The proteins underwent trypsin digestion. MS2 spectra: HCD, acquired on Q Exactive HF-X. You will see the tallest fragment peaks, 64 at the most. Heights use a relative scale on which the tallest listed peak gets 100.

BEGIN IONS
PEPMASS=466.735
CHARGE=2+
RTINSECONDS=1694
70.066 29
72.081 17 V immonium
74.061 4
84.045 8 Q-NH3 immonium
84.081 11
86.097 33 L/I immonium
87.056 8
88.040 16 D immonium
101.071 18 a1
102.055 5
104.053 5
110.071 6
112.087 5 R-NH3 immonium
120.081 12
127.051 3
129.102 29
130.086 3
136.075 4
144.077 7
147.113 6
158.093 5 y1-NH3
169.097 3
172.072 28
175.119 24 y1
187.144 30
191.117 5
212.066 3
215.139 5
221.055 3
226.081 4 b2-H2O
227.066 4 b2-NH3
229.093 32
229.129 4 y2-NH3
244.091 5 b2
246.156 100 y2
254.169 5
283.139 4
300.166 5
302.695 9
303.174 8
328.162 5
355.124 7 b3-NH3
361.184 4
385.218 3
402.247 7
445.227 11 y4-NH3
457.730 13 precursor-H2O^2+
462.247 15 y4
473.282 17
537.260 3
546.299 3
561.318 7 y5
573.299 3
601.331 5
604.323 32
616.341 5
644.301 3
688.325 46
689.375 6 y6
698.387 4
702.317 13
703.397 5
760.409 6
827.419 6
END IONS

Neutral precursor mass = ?
The m/z less the proton mass (1.00728), all multiplied by 2, is 931.455 Da.

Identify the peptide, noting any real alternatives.
QDQVCIAR
Posterior probability: 0.99
Could also be: -

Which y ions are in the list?
y1, y2, y4, y5 and y6.

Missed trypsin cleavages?
Missed sites: 0.